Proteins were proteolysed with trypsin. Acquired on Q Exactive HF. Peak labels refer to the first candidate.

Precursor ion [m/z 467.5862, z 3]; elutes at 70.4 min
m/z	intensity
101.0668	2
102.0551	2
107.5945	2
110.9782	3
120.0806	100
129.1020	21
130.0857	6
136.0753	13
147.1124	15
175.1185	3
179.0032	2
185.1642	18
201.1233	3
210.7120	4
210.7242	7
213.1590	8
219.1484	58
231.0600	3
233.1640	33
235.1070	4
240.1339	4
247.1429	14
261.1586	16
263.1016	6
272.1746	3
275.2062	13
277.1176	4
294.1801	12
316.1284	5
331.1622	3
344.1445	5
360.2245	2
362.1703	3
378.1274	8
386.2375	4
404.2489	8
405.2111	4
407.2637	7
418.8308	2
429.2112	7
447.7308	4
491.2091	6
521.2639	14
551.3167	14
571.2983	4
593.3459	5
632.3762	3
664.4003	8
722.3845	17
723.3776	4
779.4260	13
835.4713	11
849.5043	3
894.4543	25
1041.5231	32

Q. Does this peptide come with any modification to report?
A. Negative.

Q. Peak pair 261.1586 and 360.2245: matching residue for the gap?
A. Peak-to-peak difference 99.0659; matches valine (V), residue mass 99.0684.

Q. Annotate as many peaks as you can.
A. 102.0551: imm E, 120.0806: imm F, 129.1020: y1-H2O, 130.0857: y1-NH3, 147.1124: y1, 219.1484: internal-FV-CO, 231.0600: internal-DD, 233.1640: a2, 235.1070: internal-FD-CO, 247.1429: internal-FV, 261.1586: b2, 263.1016: internal-FD, 275.2062: y2, 277.1176: internal-FE, 344.1445: internal-DDL, 360.2245: b3, 362.1703: internal-VFD, 378.1274: internal-FDD, 386.2375: y3-H2O, 404.2489: y3, 405.2111: internal-FEK, 447.7308: y7++, 491.2091: internal-FDDL, 521.2639: y8++, 551.3167: y4, 664.4003: y5, 779.4260: y6, 894.4543: y7, 1041.5231: y8

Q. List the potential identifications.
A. IFVFDDLFEKK
Match confidence: secure, 99%
Another precursor seems to contribute: VLEWIFK/2 at m/z 467.77, with 213.1590: b2, 294.1801: y2, 407.2637: y3, 593.3459: y4, 722.3845: y5, 835.4713: y6